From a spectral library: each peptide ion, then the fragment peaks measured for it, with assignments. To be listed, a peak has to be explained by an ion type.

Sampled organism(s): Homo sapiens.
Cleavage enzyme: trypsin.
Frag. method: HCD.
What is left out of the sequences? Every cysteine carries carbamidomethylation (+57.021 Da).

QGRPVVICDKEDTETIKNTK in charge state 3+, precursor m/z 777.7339
101.07 23 a1
129.10 57 y1-H2O
147.11 22 y1
230.15 10 y2-H2O
248.16 27 y2
362.20 40 y3
404.16 12 internal CDK
490.30 26 y4
504.26 9 b9-H2O++
538.31 17 b5
637.38 42 b6
641.83 33 b11++
653.86 26 y11++
699.34 33 b12++
722.46 9 a7
750.46 36 b7
771.73 51 precursor-H2O+++
772.07 100 precursor-NH3+++
847.93 18 y14++
910.51 19 b8
921.47 13 b16++
934.53 25 y8
985.52 13 b17++
1025.50 44 b9
1049.53 38 y9
1160.59 9 y10-H2O
P(correct): 99%

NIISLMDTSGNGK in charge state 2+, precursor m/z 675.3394
129.10 3 y1-H2O
147.11 3 y1
173.13 3 internal IS-CO
183.11 4 internal IS-H2O
200.14 100 a2
201.12 9 internal IS
204.13 3 y2
228.13 52 b2
301.15 2 y3-NH3
318.18 3 y3
341.22 12 b3
375.20 7 y4
410.24 6 b4-H2O
428.25 3 b4
462.23 6 y5
563.28 8 y6
678.30 13 y7
809.34 19 y8
922.42 11 y9
1009.46 38 y10
1122.54 32 y11
P(correct): 99%

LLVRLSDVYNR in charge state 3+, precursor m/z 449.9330
112.09 2 imm(R-NH3)
136.08 11 imm(Y)
158.09 3 y1-NH3
175.12 13 y1
185.17 4 internal LV-CO
199.18 30 a2
213.16 2 internal LV
227.18 6 b2
256.18 3 internal VR
272.14 6 y2-NH3
278.11 1 internal YN
289.16 8 y2
369.26 3 internal LVR
435.20 3 y3-NH3
452.23 24 y3
456.30 2 internal VRLS
472.25 2 internal RLSD
482.35 2 b4
503.26 3 y8-NH3++
511.78 7 y8++
534.27 1 y4-NH3
551.30 25 y4
561.31 100 y9++
608.85 3 y10-H2O++
609.35 5 y10-NH3++
617.85 65 y10++
666.32 5 y5
753.36 7 y6
797.49 17 b7
866.44 9 y7
1005.51 4 y8-NH3
P(correct): 99%